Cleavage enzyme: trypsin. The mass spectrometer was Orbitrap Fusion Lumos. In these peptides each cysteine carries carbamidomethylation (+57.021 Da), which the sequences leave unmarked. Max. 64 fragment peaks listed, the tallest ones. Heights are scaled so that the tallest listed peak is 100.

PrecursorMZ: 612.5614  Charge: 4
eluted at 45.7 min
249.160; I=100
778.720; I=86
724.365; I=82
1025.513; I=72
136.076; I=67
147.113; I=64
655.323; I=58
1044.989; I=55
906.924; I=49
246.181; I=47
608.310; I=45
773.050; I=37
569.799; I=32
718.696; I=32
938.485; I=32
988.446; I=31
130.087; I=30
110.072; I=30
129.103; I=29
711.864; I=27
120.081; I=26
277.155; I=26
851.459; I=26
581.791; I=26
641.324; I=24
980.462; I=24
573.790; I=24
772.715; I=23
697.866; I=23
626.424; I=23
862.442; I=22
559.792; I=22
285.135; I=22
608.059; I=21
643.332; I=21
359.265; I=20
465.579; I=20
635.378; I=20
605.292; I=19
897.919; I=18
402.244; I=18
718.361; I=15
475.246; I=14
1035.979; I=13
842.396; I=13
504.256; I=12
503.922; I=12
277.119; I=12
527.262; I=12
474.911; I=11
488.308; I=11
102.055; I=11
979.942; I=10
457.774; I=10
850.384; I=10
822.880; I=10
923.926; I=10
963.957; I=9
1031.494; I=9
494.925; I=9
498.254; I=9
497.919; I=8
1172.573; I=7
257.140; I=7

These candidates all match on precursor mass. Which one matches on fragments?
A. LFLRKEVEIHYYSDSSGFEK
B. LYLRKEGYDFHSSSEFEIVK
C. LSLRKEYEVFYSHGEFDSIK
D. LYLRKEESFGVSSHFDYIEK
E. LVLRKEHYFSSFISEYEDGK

B, which is LYLRKEGYDFHSSSEFEIVK.

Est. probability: 99%
Ion assignments: immonium E 102.055, immonium H 110.072, immonium F 120.081, y1-H2O 129.103, y1-NH3 130.087, immonium Y 136.076, y1 147.113, y2 246.181, a2 249.160, internal FH-CO 257.140, internal EF 277.119, b2 277.155, internal FH 285.135, y3 359.265, b6++ 402.244, b11+++ 474.911, b11+++ M+1 475.246, y4 488.308, b12+++ 503.922, y9-H2O++ 504.256, b9++ 569.799, y10++ 581.791, parent-H2O++++ 608.059, parent-NH3++++ 608.310, y5 635.378, b10++ 643.332, y11++ 655.323, b11++ 711.864, y18+++ 724.365, y19+++ 778.720, y14++ 822.880, y7 851.459, b15-H2O++ 897.919, b15++ 906.924, y8 938.485, b16++ 980.462, y9 1025.513, b17-H2O++ 1035.979, b17++ 1044.989